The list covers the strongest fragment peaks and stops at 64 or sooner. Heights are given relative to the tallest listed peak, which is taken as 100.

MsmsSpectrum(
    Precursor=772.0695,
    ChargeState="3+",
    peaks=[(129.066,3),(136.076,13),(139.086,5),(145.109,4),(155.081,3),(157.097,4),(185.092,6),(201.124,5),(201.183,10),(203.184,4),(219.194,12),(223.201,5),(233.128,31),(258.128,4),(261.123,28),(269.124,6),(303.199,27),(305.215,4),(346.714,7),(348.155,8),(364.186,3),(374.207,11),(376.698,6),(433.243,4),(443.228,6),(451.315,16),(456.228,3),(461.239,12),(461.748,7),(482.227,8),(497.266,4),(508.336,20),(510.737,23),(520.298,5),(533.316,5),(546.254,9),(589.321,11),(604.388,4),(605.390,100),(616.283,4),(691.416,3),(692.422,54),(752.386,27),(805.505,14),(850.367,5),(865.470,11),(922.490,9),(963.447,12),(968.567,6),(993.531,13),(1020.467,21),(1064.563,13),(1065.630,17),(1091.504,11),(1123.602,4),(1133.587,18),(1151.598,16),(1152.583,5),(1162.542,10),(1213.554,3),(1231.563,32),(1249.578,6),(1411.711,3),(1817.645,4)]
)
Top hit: (+304.21)-TNS(+79.97)YLGAASPYLSPGK(+304.21) (prob. 0.95)
Mods: an iTRAQ 8-plex tag on the N-terminus, phosphorylation on S3 and an iTRAQ 8-plex tag on K16
Theoretical neutral mass: 2313.1867 Da
Error: -0.0 ppm
Matched intensity: 79%
Stretches of unproven order: T1-N2, S3-Y4
What each peak is: 129.066: internal GA | 136.076: immonium Y | 155.081: internal PG | 157.097: internal SP-28 | 185.092: internal SP | 201.124: internal LS | 233.128: internal PY-28 | 261.123: internal PY | 303.199: y3^2+ | 305.215: intact tag | 346.714: y4^2+ | 348.155: internal SPY | 364.186: internal YLS | 374.207: internal PYL | 451.315: y1 | 461.239: internal SPYL | 508.336: y2 | 520.298: b2 | 533.316: y7^2+ | 589.321: b3-98 | 605.390: y3 | 692.422: y4 | 752.386: b4-98 | 805.505: y5 | 850.367: b4 | 865.470: b5-98 | 922.490: b6-98 | 963.447: b5 | 968.567: y6 | 993.531: b7-98 | 1020.467: b6 | 1064.563: b8-98 | 1065.630: y7 | 1091.504: b7 | 1151.598: b9-98 | 1152.583: b9-98 iso1 | 1162.542: b8 | 1231.563: b9-18 | 1249.578: b9 | 1411.711: b11-98

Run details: The sample analysed here came from Phaeodactylum tricornutum. Conditions of this sample: material: cells; fraction: fraction 1. Analysis was carried out on LTQ Orbitrap Velos.